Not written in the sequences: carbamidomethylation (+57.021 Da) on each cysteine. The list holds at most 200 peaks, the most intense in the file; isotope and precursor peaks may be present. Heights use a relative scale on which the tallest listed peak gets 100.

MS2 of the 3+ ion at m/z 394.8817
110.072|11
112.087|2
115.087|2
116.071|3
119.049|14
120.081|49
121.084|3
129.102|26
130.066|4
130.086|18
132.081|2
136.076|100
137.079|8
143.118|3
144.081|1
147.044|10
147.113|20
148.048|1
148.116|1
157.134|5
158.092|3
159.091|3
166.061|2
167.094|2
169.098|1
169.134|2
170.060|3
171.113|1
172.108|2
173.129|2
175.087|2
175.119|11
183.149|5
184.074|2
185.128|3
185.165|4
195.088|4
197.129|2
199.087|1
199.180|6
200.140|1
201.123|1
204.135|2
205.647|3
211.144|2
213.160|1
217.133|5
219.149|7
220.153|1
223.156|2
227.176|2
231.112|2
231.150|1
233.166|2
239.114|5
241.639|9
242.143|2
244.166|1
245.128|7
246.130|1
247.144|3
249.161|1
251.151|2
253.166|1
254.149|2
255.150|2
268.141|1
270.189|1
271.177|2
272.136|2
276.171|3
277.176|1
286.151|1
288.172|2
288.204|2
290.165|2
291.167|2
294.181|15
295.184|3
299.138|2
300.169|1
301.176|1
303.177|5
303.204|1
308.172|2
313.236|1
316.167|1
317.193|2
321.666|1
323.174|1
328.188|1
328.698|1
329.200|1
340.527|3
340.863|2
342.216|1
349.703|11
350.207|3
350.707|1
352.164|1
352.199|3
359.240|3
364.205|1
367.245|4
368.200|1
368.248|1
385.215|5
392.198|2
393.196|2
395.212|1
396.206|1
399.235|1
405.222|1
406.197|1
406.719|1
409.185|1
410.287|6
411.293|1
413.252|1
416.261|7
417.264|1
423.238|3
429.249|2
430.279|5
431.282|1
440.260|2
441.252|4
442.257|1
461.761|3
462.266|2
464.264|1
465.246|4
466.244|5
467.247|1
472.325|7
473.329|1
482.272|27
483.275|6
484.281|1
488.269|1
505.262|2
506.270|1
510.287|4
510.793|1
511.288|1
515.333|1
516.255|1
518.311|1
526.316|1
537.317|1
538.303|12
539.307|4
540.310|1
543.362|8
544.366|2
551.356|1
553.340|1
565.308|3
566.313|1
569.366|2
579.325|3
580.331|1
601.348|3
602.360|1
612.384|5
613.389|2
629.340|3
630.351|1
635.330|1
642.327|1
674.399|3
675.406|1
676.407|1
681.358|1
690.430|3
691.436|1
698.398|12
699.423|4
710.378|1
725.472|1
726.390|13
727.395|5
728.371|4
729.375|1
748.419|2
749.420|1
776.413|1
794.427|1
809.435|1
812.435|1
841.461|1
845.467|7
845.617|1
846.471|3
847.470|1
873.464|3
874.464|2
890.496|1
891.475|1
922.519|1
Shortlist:
  YPIRDPFFK 0.99
Modifications: none
Calculated mass: 1181.6233 Da
Mass error: -0.0 ppm
Intensity explained: 48%
Protein match: Presequence protease, mitochondrial (cym-1, Q7S7C0)
Precursor neutral mass: 1181.623 Da
What each peak is: y(1) +K (147.113), y(2) +F (294.181), y(3) +F (441.252), y(4) +P (538.303), y(6) +RD (809.435), y(6)++ (405.222), y(7) +I (922.519), y(7)++ (461.761), y(8)++ +P (510.287), y(8)+++ (340.527), b(5)++ (323.174), y(1)-H2O (129.102), y(1)-NH3 (130.086), y(2)-H2O (276.171), y(3)-H2O (423.238), internal-PIR (367.245), internal-PFF (392.198), internal-PIRD (482.272), internal-RDPF (516.255), internal-PIRDP (579.325), internal-PIRDPF (726.390), immonium R-NH3 (112.087), immonium F (120.081), immonium Y (136.076), immonium F 13C (121.084), immonium Y 13C (137.079), y(1) 13C (148.116), y(2)-H2O 13C (277.176), y(2) 13C (295.184), y(8)+++ 13C (340.863), internal-PIR 13C (368.248), y(3) 13C (442.257), y(7)++ 13C (462.266), internal-PIRD 13C (483.275), internal-PIRD 13C2 (484.281), y(8)++ 13C (510.793), y(4) 13C (539.307), y(4) 13C2 (540.310), internal-PIRDP 13C (580.331), internal-PIRDPF 13C (727.395)

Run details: The biological material was derived from Neurospora crassa. Sample details: strain: FGSC 2489; genotype: wild type; medium: Vogel's salts, pre-grown on 2% sucrose; treatment: glucomannodextrins; dose: 2 mM; time: 2 minute. The peptides result from digestion with trypsin. Measurements were performed with Q Exactive as the instrument.